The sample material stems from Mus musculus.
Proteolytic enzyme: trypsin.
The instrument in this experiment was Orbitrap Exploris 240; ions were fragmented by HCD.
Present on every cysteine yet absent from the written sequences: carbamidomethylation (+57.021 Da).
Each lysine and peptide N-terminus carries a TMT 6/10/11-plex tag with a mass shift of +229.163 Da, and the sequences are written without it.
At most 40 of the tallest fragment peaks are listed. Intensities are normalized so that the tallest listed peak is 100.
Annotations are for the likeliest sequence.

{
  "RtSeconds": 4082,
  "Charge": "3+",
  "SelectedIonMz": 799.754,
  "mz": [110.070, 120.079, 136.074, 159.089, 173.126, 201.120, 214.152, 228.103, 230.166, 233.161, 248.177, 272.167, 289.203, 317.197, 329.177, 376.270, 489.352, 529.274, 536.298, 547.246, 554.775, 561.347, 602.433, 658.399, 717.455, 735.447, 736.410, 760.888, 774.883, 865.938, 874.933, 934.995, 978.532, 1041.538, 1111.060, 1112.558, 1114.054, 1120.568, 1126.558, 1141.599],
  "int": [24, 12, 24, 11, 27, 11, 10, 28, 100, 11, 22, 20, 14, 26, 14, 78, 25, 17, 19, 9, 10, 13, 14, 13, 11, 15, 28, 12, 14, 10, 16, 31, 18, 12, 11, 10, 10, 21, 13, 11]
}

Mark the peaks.
376.27  y1 +K
536.30  y2 +C
736.41  y4 +SL
978.53  y6 +EL
1141.60  y7 +Y
935.00  y14(2+)
317.20  b1 +S
529.27  b3 +PD
774.88  b12(2+)
874.93  b14(2+) +LS
1126.56  b9-17
865.94  b14-18(2+)
289.20  a1
136.07  Y immonium
230.17  intact tag

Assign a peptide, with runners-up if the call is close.
SPDSNRVTGIYELSLCK
How sure: secure, 99%

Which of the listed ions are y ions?
y1, y2, y4, y6, y7 and y14.